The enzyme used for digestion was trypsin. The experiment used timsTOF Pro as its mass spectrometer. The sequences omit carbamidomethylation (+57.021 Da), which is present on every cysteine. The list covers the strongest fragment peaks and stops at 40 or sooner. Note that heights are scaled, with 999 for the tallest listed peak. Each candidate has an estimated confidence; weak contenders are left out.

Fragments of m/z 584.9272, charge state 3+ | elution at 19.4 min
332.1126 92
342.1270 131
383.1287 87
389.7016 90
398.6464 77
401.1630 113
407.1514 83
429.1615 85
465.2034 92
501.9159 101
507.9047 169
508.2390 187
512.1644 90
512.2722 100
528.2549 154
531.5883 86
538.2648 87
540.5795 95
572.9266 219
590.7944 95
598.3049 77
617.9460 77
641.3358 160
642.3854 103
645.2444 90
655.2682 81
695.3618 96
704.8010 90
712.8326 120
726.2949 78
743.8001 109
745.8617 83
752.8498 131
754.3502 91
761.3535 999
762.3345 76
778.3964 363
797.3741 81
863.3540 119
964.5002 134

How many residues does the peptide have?
The peptide has 15 residues.

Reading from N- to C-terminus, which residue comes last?
Arginine, i.e. R.

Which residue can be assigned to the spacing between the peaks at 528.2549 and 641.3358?
With a residue mass of 113.0841, leucine or isoleucine (L/I) matches the gap of 113.0809.

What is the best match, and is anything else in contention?
CAPEDSESVHIDTHR
How sure: 99%

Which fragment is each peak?
internal EDS 332.11 | y6^2 389.70 | internal PEDS 429.16 | y13^3 507.90 | y13^3 M+1 508.24 | y4 528.25 | y9-H2O^2 538.26 | y10^2 590.79 | y5 641.34 | y12^2 712.83 | y13-NH3^2 752.85 | y13^2 761.35 | y6 778.40 | y8 964.50